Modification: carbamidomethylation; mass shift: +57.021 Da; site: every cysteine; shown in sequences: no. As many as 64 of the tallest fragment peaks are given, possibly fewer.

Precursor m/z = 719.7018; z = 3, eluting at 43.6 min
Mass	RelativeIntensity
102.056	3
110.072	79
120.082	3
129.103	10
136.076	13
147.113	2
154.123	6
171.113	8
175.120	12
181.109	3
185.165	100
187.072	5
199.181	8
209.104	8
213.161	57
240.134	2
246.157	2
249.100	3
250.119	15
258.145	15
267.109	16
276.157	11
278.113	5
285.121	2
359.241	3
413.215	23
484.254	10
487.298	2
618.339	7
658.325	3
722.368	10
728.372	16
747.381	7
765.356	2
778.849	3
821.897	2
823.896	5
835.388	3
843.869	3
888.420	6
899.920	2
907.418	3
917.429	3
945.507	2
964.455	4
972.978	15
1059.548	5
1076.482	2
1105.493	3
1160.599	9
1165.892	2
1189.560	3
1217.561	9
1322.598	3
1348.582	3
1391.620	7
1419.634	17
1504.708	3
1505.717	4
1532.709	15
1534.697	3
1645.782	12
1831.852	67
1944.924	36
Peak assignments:
147.113 y1 +K
276.157 y2 +E
413.215 y3 +H
484.254 y4 +A
728.372 y6 +PF
722.368 y12++
1645.782 y14 +SD
1831.852 y16 +GE
1944.924 y17 +I
972.978 y17++
213.161 b2 +VL
129.103 y1-H2O
258.145 y2-H2O
907.418 y16-H2O++
964.455 y17-NH3++
185.165 a2
171.113 int(IG)
181.109 int(AH-CO)
187.072 int(GE)
209.104 int(AH)
249.100 int(HE-H2O)
267.109 int(HE)
102.056 immonium E
110.072 immonium H
120.082 immonium F
Best hit: VLIGESDTLERSEPFAHEK [99%]
Mods: none | Backbone bonds with an ion: 9 of 18 | Protein match: Aldehyde-alcohol dehydrogenase (adhE, A0A0B7H3C5) | Residues: 318-336

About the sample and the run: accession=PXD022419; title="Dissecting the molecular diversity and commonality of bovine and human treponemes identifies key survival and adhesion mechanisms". Recorded for this sample: material: cell pellet. The digest was prepared with trypsin. The instrument in this experiment was Q Exactive.